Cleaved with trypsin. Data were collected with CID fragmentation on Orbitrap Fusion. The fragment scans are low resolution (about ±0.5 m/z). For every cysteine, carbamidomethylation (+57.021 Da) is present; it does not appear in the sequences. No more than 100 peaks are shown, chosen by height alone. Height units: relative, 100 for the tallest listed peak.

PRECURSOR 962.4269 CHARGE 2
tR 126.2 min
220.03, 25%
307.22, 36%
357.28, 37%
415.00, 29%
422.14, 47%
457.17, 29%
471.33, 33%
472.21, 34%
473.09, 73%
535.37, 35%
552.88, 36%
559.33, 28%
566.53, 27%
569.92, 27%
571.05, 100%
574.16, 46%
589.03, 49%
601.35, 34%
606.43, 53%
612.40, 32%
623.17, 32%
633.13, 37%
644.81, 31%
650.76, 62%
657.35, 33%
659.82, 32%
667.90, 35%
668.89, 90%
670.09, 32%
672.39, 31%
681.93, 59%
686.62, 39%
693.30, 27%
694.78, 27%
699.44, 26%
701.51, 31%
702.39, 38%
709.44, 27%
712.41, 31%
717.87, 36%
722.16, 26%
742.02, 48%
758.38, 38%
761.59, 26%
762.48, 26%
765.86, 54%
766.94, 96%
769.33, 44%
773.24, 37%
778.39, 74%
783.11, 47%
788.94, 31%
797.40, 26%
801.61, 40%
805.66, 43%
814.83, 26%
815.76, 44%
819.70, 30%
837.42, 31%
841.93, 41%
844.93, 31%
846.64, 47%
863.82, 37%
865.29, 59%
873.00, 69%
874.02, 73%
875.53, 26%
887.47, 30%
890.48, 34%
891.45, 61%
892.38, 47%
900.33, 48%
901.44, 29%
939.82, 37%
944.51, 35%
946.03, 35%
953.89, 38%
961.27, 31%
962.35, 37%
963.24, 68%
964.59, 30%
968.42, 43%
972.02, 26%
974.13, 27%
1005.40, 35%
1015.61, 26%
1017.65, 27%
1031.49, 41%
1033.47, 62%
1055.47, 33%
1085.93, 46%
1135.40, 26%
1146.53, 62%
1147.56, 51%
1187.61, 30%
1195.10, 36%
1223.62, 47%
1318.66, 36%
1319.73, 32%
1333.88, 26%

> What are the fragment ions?
220.03 (y2+ +SN), 307.22 (y3+ +S), 422.14 (y4+ +D), 535.37 (y5+ +L), 606.43 (y6+ +A), 778.39 (y8+ +GD), 891.45 (y9+ +L), 1005.40 (y10+ +N), 471.33 (b4+), 657.35 (b6+ +GE), 1033.47 (b9+ +DFN), 1146.53 (b10+ +L), 1318.66 (b12+ +GD), 1015.61 (b9-H2O+), 1147.56 (b10+ 13C), 1319.73 (b12+ 13C)

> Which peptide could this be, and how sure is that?
1. LLEDGEDFNLGDALDSSN 0.99

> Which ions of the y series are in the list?
y2, y3, y4, y5, y6, y8, y9 and y10.

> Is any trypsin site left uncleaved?
No.

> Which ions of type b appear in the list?
b4, b6, b9, b10 and b12.

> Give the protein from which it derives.
Keratin, type I cytoskeletal 18 (KRT18, P05783), residues 383 to 400.